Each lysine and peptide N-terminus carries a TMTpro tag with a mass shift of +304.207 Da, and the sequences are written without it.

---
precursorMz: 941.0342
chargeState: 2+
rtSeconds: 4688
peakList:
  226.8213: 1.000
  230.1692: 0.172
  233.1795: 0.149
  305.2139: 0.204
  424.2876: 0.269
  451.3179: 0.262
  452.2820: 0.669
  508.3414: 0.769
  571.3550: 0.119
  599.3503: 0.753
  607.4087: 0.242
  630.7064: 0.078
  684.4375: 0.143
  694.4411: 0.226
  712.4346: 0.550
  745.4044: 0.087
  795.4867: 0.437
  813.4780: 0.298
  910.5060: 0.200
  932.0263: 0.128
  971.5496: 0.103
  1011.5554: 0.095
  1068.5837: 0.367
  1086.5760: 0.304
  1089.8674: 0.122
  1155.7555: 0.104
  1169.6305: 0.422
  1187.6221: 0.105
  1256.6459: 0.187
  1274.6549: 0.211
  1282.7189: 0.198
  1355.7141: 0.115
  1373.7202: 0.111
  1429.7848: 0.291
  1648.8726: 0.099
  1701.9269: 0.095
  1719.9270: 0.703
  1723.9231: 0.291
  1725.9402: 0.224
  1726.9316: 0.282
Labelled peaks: y1 +K (451.3179), y2 +G (508.3414), y3 +V (607.4087), y4 +S (694.4411), y5 +T (795.4867), y6 +D (910.5060), y7 +T (1011.5554), y8 +G (1068.5837), y9 +T (1169.6305), y10 +I (1282.7189), y11 +F (1429.7848), b1 +F (452.2820), b2 +F (599.3503), b3 +I (712.4346), b4 +T (813.4780), b6 +GT (971.5496), b7 +D (1086.5760), b8 +T (1187.6221), b9 +S (1274.6549), b10 +V (1373.7202), b9-H2O (1256.6459), b10-H2O (1355.7141), a1 (424.2876), a2 (571.3550), a3 (684.4375), precursor-H2O++ (932.0263), tag ion (305.2139)
Top hit: FFITGTDTSVGK
Match confidence: secure, 99%
Elemental formula: C74[13C]14H139N15[15N]4O25; Precursor mass error: -0.1 ppm; Matched intensity: 70%; Backbone bonds with an ion: 11 of 11; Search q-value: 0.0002

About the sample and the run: The protease here was trypsin. MS used: Orbitrap Fusion Lumos.